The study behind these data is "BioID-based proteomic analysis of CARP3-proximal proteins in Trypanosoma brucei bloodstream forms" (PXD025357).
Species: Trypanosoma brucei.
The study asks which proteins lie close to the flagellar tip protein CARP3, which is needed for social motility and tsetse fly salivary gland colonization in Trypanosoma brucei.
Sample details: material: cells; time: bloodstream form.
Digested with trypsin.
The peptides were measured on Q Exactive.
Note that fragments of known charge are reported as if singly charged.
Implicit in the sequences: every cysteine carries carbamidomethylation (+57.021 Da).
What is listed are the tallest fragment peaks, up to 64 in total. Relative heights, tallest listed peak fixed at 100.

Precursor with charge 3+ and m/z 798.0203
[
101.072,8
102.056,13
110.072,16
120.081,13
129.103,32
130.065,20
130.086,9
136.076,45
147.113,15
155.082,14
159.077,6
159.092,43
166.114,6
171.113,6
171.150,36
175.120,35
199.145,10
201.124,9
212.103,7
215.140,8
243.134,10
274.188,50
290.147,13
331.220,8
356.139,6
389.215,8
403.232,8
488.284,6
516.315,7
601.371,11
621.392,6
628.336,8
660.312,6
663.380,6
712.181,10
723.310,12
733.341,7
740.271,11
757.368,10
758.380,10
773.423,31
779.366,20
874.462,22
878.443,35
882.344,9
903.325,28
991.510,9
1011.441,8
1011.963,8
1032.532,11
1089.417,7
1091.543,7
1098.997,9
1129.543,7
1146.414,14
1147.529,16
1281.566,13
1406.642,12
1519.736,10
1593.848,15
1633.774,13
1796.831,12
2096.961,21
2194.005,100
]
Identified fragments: 175.12: y1 +R | 274.19: y2 +V | 389.22: y3 +D | 488.28: y4 +V | 601.37: y5 +I | 773.42: y7 +GD | 874.46: y8 +T | 1032.53: y10 +GT | 356.14: b3 +HAM(ox) | 740.27: b7 | 903.33: b8 +Y | 1089.42: b9 +W | 1146.41: b10 +G | 1129.54: y11-H2O | 110.07: Imm-H | 136.08: Imm-Y | 159.09: Imm-W
Rank 1: HAM(ox)PDGDYWGVDGTTGDIVDVR
Match confidence: high, 99%
Modifications: oxidation on M3; Chemical formula: C102H150N28O37S; Precursor error: -2.0 ppm; Intensity explained: 35%; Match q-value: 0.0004; Taxon: Trypanosoma brucei; Precursor neutral mass: 2391.039 Da; Order not fixed by the main ion series: H1-M3, P4-D7, V11-D12, G13-T14, G16-D17